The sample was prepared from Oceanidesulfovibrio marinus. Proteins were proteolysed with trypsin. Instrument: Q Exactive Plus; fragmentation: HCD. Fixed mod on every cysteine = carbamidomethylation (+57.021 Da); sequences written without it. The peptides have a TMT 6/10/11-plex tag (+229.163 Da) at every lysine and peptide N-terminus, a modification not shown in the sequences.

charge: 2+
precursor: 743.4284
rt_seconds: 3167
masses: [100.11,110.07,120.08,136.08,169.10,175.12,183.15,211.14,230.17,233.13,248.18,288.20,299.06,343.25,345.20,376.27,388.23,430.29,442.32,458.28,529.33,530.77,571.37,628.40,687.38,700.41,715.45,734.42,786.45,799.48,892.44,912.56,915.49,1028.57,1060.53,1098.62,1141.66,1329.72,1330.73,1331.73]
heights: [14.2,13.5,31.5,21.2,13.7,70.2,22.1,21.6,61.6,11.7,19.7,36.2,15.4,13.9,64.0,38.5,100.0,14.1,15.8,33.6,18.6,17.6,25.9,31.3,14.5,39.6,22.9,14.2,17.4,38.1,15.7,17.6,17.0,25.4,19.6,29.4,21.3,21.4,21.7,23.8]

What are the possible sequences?
1. DIIEVLADNVR | 99%

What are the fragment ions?
175.12 is y1, 230.17 is cleaved tag, 345.20 is b1, 388.23 is y3, 430.29 is a2, 458.28 is b2, 571.37 is b3, 687.38 is y6, 700.41 is b4, 734.42 is precursor-H2O++, 786.45 is y7, 799.48 is b5, 912.56 is b6, 915.49 is y8, 1028.57 is y9, 1098.62 is b8, 1141.66 is y10

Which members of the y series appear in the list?
y1, y3, y6, y7, y8, y9 and y10.

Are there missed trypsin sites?
Count: 0.